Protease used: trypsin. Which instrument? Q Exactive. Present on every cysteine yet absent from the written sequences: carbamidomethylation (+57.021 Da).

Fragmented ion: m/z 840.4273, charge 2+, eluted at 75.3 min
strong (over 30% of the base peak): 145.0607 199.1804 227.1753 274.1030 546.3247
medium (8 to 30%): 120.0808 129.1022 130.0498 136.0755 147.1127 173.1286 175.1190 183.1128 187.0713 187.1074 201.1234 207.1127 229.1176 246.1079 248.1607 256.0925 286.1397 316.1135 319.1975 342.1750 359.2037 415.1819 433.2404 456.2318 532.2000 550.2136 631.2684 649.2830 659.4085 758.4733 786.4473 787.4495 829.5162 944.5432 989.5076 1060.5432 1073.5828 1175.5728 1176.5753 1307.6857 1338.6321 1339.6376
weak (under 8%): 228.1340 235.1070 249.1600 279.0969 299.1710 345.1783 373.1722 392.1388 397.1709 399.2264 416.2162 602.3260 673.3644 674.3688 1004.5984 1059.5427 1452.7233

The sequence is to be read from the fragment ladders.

The uncharged mass of the precursor at m/z 840.4273 (2+) is 1678.840 Da.

y series (read from the C-terminus; start 19.018, water plus a proton):
y1 147.1127: +128.0949 = K
y2 248.1607: +101.0480 = T
y3 319.1975: +71.0368 = A
y4 433.2404: +114.0429 = N
y5 546.3247: +113.0843 = L/I
y6 659.4085: +113.0838 = L/I
y7 758.4733: +99.0648 = V
y8 829.5162: +71.0429 = A
y9 944.5432: +115.0270 = D
y10 1073.5828: +129.0396 = E
y12 1307.6857: +234.1029 = tentatively A + Y, or F + S, or H + P, order unknown
MH+ - last y ion: 372.16 = tentatively W + W

b ions: N-terminus first, starting mass one proton (1.007):
b2 145.0607: +144.0534 = tentatively G + S, order unknown
b3 274.1030: +129.0423 = E
b4 373.1722: +99.0692 = V

These steps get as far as <144.0534>EV<234.1029>EDAVLLNATK, leaving the gaps open. L stands for leucine or isoleucine, which have the same mass.

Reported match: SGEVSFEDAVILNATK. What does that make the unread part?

144.0534 Da is SG, whose residues add up to 144.053.
234.1029 Da is SF, whose residues add up to 234.100.
Its calculated mass is 1678.841 Da, and the precursor gives 1678.840.

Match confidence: 0.99
Fragment assignments: imm F 120.0808, y1-H2O 129.1022, b2 145.0607, y1 147.1127, internal-GE 187.0713, internal-VS 187.1074, internal-IL-CO 199.1804, internal-EV-CO 201.1234, internal-SF-CO 207.1127, internal-IL 227.1753, internal-LN 228.1340, internal-EV 229.1176, internal-SF 235.1070, a3 246.1079, y2 248.1607, b3-H2O 256.0925, b3 274.1030, internal-GEV 286.1397, internal-LNA 299.1710, internal-EDA 316.1135, y3 319.1975, a4 345.1783, b4 373.1722, internal-DAVI 399.2264, internal-EDAV 415.1819, y4-NH3 416.2162, y4 433.2404, y5 546.3247, y6 659.4085, y7 758.4733, y8 829.5162, y9 944.5432, y10 1073.5828, y12 1307.6857